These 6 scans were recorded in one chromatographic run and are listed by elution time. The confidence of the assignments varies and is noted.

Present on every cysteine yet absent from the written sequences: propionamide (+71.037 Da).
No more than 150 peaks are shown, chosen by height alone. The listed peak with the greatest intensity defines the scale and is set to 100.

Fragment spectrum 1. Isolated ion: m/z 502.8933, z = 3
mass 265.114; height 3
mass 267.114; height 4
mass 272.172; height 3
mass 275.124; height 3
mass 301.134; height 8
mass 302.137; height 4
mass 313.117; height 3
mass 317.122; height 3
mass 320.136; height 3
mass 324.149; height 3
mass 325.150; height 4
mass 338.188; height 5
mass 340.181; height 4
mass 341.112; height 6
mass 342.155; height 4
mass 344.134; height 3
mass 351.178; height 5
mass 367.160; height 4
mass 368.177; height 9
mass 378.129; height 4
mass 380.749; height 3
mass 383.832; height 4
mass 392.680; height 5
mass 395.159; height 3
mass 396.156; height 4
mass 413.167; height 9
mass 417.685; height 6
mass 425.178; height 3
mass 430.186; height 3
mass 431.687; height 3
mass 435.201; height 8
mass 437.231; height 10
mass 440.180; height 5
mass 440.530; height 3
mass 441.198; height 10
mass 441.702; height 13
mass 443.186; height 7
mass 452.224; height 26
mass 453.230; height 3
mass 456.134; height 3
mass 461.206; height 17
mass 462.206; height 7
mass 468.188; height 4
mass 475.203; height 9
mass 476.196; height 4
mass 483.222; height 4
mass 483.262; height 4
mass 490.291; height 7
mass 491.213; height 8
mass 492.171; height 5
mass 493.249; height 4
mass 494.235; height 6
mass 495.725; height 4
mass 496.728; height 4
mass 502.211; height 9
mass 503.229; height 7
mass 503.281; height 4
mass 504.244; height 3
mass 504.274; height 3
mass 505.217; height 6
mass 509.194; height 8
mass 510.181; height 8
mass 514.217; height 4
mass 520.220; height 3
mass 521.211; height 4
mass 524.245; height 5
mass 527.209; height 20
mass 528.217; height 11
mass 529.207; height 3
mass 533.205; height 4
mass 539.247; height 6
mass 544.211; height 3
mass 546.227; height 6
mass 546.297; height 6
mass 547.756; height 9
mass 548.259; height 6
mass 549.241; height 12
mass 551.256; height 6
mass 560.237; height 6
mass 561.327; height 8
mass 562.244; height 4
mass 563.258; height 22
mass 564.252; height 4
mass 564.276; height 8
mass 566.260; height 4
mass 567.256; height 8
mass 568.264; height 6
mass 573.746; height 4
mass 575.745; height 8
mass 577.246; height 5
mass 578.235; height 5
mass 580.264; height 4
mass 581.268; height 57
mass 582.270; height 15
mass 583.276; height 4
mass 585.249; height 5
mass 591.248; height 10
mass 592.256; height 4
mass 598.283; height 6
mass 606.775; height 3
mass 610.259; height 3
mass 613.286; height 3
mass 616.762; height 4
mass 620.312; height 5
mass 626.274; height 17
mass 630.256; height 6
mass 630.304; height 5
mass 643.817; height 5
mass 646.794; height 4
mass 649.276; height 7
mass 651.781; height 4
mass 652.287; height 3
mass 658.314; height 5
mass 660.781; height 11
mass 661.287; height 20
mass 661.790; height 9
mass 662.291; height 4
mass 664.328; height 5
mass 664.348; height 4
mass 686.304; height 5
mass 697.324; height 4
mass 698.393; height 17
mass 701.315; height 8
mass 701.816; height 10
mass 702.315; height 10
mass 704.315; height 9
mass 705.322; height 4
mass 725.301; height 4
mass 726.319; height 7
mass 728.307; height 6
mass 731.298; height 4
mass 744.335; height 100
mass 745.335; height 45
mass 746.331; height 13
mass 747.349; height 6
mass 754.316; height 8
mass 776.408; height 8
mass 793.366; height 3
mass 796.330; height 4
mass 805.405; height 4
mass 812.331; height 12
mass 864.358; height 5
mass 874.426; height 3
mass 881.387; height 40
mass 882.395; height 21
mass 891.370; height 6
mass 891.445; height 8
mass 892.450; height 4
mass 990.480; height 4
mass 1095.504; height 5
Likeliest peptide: DVTN(-nh3)NVHYENYR
Conf.: tentative
Next best: DVTNN(-nh3)VHYENYR (doubtful)
The doubt is over which residue is modified.
Explained peaks (top candidate):
y2 338.19
internal NVH 351.18
b4-H2O 395.16
b4 413.17
y3-NH3 435.20
y6++ 441.20
y3 452.22
y3 M+1 453.23
b5-H2O 509.19
b5-NH3 510.18
b5 527.21
b5 M+1 528.22
y8-NH3++ 539.25
internal HYEN 544.21
y8++ 547.76
y8++ M+1 548.26
y4-H2O 563.26
y4 581.27
y4 M+1 582.27
y4 M+2 583.28
b10++ 585.25
a6 598.28
b6 626.27
y10++ 646.79
y5-H2O 726.32
y5 744.34
y5 M+1 745.34
y6-NH3 864.36
y6 881.39
y6 M+1 882.40

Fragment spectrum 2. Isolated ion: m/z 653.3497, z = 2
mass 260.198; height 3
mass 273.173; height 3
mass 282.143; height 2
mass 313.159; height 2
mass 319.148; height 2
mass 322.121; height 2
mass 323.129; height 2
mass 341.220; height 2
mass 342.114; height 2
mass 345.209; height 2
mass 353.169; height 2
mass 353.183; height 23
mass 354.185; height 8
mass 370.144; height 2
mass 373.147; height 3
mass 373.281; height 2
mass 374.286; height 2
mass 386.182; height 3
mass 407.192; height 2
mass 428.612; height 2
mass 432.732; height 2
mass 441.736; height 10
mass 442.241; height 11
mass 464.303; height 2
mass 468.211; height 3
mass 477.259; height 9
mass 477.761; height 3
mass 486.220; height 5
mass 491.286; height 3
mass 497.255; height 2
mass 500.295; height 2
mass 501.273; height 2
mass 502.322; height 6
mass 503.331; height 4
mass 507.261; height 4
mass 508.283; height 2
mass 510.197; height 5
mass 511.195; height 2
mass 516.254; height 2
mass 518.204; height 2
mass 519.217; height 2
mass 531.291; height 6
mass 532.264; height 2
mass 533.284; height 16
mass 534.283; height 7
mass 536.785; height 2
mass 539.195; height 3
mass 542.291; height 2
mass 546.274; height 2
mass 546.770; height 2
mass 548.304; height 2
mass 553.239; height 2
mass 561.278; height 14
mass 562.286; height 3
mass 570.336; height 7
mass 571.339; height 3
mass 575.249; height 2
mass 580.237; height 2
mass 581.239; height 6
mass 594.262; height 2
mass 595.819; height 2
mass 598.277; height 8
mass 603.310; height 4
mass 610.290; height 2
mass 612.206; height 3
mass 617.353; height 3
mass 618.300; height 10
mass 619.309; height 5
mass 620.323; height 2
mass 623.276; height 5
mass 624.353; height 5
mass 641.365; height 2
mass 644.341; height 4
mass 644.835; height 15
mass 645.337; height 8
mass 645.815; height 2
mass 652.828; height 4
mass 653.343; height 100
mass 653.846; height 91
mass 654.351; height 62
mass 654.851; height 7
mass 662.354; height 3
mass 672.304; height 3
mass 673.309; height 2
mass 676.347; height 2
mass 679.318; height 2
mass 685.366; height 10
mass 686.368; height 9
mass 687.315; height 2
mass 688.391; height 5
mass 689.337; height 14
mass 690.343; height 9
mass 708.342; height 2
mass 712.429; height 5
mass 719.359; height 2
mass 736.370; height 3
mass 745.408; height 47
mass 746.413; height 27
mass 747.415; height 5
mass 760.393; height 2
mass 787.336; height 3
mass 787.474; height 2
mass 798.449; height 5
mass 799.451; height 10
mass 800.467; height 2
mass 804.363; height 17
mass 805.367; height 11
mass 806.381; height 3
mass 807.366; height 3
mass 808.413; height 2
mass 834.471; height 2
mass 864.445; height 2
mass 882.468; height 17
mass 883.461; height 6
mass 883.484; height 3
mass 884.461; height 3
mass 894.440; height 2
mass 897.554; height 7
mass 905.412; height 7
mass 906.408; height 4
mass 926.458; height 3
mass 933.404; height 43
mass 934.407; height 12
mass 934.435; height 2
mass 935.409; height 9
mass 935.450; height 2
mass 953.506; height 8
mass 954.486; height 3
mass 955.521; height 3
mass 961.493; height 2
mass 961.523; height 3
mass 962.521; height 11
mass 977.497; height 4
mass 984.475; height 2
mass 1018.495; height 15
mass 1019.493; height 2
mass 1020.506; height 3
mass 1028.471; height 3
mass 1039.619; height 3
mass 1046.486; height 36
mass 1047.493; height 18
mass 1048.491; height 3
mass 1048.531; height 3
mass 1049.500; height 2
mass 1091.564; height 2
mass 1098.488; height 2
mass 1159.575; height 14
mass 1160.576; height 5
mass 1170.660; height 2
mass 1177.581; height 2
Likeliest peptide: (pyro)-ELQAHGADELLK
Conf.: leaning
Next best: none close
Explained peaks:
y2 260.20
b3 353.18
b3 M+1 354.19
y3 373.28
b4-NH3 407.19
y8-H2O++ 432.73
y8++ 441.74
y9++ 477.26
y9++ M+1 477.76
y4 502.32
a5 533.28
a5 M+1 534.28
b5 561.28
b5 M+1 562.29
y5 617.35
b6 618.30
b6 M+1 619.31
parent-H2O++ 644.34
parent-NH3++ 644.84
parent-NH3++ M+1 645.34
parent++ 653.34
parent++ M+1 653.85
parent++ M+2 654.35
parent++ M+3 654.85
b7-NH3 672.30
b7-NH3 M+1 673.31
y6 688.39
b7 689.34
b7 M+1 690.34
y7 745.41
y7 M+1 746.41
y7 M+2 747.42
b8-NH3 787.34
b8 804.36
b8 M+1 805.37
y8 882.47
a9 905.41
a9 M+1 906.41
b9 933.40
b9 M+1 934.41
b9 M+2 935.41
y9 953.51
a10 1018.50
a10 M+1 1019.49
b10-H2O 1028.47
b10 1046.49
b10 M+1 1047.49
b10 M+2 1048.49
b10 M+3 1049.50
b11 1159.58
b11 M+1 1160.58

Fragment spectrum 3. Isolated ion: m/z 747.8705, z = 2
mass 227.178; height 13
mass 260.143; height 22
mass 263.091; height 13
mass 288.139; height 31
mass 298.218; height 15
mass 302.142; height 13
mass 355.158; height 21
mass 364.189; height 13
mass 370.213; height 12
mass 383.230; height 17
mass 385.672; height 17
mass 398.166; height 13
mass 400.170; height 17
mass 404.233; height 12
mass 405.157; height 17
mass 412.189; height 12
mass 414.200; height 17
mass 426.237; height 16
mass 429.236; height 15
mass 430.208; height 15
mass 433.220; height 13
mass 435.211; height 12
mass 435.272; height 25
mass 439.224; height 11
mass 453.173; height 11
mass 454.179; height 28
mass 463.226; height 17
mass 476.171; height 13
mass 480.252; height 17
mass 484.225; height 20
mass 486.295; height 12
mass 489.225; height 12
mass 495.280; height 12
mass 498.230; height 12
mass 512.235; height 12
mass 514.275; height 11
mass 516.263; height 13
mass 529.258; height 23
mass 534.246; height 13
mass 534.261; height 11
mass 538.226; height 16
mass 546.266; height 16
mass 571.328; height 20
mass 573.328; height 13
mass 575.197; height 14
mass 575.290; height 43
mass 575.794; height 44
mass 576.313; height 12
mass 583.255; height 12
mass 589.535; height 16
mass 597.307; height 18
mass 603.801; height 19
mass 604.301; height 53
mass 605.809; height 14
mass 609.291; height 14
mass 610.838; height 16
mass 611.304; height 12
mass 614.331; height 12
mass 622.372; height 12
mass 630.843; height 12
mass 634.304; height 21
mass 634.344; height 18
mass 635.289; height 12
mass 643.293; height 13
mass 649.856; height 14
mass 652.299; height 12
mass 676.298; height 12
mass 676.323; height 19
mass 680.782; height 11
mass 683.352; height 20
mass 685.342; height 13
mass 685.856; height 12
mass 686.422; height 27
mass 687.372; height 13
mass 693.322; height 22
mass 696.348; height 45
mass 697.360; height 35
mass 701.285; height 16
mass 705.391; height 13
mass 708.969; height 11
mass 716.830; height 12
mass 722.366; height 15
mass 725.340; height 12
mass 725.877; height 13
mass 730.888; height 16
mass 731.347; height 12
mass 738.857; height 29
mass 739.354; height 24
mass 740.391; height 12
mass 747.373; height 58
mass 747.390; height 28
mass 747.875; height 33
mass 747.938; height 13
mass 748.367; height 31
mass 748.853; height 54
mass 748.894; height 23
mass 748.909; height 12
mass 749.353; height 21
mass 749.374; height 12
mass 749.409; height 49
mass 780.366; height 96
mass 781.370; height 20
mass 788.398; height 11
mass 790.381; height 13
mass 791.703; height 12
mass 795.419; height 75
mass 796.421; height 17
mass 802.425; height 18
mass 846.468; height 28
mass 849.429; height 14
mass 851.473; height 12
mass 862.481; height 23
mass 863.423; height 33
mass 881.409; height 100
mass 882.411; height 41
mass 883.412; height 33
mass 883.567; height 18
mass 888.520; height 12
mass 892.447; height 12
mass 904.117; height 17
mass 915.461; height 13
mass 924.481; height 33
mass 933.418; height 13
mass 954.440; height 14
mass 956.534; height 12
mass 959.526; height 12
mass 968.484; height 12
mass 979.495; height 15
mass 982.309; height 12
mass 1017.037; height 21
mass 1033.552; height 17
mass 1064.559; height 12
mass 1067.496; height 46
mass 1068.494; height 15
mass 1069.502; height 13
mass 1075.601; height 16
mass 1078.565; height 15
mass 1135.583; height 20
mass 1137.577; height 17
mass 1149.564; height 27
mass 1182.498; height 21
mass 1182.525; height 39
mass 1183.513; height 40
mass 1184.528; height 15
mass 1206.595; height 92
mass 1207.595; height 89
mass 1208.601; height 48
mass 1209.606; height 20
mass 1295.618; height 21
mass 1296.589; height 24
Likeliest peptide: TWGPEQVCSFLR with an M+1 precursor
Conf.: leaning
Next best: none close
Explained peaks:
a2 260.14
y3 435.27
y9++ 575.29
y9++ M+1 575.79
y10++ 603.80
y10++ M+1 604.30
y5 696.35
parent-NH3++ 738.86
parent-NH3++ M+1 739.35
b7-H2O 780.37
b7-H2O M+1 781.37
y6 795.42
y6 M+1 796.42
y9 1149.56
y10 1206.60
y10 M+1 1207.60
y10 M+2 1208.60
y10 M+3 1209.61

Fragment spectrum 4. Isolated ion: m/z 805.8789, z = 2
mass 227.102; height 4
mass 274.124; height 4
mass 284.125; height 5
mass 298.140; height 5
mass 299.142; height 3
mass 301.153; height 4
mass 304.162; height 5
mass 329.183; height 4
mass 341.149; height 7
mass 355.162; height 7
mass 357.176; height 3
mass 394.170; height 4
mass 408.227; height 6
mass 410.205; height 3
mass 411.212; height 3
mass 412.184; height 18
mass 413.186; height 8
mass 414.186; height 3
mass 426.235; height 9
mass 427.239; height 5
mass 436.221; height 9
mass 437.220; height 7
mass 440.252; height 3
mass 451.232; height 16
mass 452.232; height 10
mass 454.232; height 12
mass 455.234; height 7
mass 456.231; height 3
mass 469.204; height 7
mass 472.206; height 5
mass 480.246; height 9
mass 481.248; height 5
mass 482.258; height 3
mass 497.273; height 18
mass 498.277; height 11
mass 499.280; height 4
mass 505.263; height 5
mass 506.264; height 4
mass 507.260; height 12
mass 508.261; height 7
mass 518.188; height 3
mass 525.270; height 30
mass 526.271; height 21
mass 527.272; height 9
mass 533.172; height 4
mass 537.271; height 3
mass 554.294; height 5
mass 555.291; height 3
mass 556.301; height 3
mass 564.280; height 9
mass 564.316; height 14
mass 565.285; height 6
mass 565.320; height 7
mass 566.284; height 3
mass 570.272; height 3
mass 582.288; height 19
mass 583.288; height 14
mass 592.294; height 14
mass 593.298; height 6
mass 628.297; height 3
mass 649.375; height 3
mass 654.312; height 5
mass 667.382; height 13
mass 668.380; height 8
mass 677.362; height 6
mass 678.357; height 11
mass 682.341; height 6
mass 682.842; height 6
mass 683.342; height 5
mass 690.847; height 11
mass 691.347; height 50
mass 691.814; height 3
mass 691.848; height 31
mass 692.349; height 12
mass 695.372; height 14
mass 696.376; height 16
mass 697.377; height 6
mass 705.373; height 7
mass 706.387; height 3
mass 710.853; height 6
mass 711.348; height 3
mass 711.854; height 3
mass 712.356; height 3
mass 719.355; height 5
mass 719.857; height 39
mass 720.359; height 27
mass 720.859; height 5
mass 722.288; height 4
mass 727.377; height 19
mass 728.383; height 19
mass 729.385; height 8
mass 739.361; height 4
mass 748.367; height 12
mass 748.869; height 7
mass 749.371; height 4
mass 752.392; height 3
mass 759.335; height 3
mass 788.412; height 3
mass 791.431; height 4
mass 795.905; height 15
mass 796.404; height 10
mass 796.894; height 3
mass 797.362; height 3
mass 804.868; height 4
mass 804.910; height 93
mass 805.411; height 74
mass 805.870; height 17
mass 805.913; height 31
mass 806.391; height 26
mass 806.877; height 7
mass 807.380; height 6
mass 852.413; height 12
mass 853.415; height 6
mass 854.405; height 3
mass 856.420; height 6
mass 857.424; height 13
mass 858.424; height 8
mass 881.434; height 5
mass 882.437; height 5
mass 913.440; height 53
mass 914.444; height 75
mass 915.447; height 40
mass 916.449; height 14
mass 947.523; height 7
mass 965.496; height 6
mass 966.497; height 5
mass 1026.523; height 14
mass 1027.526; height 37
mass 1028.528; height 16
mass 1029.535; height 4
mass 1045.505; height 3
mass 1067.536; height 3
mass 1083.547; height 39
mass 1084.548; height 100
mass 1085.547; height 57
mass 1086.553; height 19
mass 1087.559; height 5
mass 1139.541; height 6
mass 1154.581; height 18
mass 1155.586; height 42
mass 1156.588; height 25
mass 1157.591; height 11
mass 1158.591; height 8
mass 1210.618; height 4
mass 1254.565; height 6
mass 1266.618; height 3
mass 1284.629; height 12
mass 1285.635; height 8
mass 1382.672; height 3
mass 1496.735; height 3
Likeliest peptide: LDGADCIM(ox)LSGETAK
Conf.: fairly confident
Next best: none close
Modifications: oxidation on M8 | Share of listed intensity explained: 7% | Bonds covered: 8 of 14 | Order not shown by the fragments: L1-D2, G3-A4, G11-K15
Explained peaks:
a4 329.18
b4 357.18
b5 472.21
y5 505.26
y10++ 570.27
y6 592.29
y6 M+1 593.30
y12-H2O++ 654.31
y13++ 691.81
y7 705.37
b7 759.34
y8-CH4SO 788.41
parent-NH3++ 797.36
parent++ 805.87
y8 852.41
y8 M+1 853.42
y9 965.50
y9 M+1 966.50
y10 1139.54
y11 1254.57

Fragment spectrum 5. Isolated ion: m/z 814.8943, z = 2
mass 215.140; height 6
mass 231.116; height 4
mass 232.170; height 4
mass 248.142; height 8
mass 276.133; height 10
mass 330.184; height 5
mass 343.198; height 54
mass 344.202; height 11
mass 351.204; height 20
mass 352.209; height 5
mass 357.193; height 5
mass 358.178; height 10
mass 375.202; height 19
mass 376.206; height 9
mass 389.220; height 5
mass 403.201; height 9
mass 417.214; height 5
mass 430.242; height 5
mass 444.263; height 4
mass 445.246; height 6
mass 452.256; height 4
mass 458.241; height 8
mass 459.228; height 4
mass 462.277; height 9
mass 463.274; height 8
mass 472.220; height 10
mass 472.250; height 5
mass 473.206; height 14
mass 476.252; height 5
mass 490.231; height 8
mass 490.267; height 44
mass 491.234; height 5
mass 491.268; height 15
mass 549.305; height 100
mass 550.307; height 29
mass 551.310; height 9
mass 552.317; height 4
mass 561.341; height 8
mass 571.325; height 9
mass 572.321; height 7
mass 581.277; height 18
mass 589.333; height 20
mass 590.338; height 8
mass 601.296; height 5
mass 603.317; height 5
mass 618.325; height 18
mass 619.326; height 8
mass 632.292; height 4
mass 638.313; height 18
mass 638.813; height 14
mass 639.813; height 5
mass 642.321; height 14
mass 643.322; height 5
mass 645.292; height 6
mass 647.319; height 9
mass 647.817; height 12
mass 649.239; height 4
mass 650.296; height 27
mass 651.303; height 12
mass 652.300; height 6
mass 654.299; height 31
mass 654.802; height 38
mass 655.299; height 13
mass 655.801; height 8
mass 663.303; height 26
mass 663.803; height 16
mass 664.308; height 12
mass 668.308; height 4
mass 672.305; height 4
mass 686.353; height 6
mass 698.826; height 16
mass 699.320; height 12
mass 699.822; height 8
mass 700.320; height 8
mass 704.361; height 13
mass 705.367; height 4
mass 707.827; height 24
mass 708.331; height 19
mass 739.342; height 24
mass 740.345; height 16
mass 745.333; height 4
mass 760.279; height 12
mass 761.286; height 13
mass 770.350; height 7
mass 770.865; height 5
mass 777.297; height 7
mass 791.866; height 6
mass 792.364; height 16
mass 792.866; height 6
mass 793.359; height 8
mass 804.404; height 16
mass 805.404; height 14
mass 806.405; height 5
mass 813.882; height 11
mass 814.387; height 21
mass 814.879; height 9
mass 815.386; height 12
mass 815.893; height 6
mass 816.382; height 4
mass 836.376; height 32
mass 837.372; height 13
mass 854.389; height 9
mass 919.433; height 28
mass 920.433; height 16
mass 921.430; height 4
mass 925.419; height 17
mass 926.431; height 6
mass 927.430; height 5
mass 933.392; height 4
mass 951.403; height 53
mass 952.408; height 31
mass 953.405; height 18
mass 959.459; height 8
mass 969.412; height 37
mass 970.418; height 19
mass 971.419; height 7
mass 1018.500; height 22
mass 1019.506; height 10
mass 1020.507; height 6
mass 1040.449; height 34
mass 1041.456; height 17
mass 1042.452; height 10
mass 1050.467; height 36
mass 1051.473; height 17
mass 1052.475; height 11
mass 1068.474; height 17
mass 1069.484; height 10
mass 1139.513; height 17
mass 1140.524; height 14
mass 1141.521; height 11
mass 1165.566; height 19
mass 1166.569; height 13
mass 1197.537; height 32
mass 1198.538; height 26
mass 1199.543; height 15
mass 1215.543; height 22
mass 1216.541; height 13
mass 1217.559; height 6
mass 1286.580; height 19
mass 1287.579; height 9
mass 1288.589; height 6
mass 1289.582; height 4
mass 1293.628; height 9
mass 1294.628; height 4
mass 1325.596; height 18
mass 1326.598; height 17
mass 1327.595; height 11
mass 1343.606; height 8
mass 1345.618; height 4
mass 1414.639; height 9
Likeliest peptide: TIQFVDW(ox)CPTGFK
Conf.: leaning
Next best: TIQFVDWCP(ox)TGFK (doubtful)
The doubt is over which residue is modified.
Explained peaks (top candidate):
b2 215.14
b3 343.20
b3 M+1 344.20
y3 351.20
y3 M+1 352.21
internal QFV 375.20
internal QFV M+1 376.21
internal IQF 389.22
internal PTGF 403.20
y4 452.26
b4-H2O 472.25
internal QFVD 490.23
b4 490.27
internal QFVD M+1 491.23
b4 M+1 491.27
y5 549.31
y5 M+1 550.31
y5 M+2 551.31
y5 M+3 552.32
a5 561.34
b5-H2O 571.33
b5 589.33
b5 M+1 590.34
b6-H2O 686.35
y11-H2O++ 698.83
b6 704.36
b6 M+1 705.37
y11++ 707.83
y11++ M+1 708.33
y7 925.42
y8 1040.45
y8 M+1 1041.46
y8 M+2 1042.45
y9 1139.51
y9 M+1 1140.52
y9 M+2 1141.52
y10 1286.58
y10 M+1 1287.58
y10 M+2 1288.59
y10 M+3 1289.58
y11 1414.64

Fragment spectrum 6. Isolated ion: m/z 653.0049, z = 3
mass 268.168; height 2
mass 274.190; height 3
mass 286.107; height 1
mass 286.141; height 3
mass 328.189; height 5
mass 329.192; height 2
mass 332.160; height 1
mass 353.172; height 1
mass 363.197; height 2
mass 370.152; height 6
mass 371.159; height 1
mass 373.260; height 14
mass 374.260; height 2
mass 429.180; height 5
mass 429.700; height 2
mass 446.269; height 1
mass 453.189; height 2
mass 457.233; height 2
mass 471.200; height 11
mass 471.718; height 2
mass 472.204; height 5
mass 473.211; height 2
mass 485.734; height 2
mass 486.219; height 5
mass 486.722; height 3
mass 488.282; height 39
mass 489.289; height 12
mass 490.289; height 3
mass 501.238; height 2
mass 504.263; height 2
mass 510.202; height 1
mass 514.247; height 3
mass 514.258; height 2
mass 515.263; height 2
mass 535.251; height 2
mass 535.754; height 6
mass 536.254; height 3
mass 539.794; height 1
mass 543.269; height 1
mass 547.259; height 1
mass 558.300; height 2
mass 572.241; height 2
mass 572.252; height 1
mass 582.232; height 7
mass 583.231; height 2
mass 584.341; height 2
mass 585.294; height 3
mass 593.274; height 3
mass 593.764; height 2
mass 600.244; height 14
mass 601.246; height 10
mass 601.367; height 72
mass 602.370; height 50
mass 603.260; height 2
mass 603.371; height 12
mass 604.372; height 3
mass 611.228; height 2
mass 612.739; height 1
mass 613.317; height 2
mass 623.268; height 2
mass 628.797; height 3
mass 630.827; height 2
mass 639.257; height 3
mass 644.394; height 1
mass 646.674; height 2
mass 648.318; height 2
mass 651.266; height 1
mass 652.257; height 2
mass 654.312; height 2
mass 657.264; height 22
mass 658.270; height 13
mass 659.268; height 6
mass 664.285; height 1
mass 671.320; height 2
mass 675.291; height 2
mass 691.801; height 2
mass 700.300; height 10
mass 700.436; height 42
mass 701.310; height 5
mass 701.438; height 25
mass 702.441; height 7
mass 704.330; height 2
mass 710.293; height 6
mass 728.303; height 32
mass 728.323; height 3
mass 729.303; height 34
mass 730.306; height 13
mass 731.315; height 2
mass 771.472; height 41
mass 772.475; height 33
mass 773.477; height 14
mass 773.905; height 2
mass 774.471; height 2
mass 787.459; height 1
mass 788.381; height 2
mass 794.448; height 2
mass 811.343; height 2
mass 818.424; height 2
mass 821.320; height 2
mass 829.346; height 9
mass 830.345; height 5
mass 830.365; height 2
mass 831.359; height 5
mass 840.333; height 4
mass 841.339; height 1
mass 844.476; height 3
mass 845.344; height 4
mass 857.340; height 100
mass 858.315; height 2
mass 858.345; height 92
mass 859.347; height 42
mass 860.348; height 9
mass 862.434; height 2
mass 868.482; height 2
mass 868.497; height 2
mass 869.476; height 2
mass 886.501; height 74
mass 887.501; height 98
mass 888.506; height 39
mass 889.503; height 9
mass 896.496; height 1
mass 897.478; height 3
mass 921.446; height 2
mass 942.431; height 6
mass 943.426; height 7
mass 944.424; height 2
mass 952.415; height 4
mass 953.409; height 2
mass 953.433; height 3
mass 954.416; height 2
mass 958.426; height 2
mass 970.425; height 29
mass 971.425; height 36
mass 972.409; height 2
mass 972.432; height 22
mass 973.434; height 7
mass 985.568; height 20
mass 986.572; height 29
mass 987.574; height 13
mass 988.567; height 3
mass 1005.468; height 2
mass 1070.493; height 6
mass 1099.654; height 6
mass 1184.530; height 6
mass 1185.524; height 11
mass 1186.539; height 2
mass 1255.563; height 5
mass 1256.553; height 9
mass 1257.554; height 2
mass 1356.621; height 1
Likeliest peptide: GHYTEGAE(me)LVDAVLDVVR
Conf.: doubtful
Next best: GHYTE(me)GAELVDAVLDVVR (doubtful)
The doubt is over which residue is modified.
Explained peaks (top candidate):
y2 274.19
internal VDA 286.14
internal AE(me)L 328.19
internal AE(me)L M+1 329.19
y3 373.26
y3 M+1 374.26
y4 488.28
y4 M+1 489.29
y4 M+2 490.29
y5-NH3 584.34
y5 601.37
y5 M+1 602.37
y5 M+2 603.37
y5 M+3 604.37
y6 700.44
y6 M+1 701.44
y6 M+2 702.44
y7 771.47
y7 M+1 772.48
y7 M+2 773.48
y8-H2O 868.48
y8-NH3 869.48
y8 886.50
y9 985.57

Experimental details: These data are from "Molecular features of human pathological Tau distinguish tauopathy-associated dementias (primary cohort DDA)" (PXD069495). The sample derives from Homo sapiens. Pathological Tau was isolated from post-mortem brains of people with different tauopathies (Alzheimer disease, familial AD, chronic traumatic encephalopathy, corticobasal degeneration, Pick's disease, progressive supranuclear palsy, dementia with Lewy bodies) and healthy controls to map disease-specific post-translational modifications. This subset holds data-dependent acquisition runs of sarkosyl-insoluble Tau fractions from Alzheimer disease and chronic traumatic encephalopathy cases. Conditions of this sample: material: cerebral cortex; clinical group: chronic traumatic encephalopathy; extract: sarkosyl-insoluble fraction. The protein sample was treated with trypsin for digestion. What were the spectra measured on? timsTOF Pro.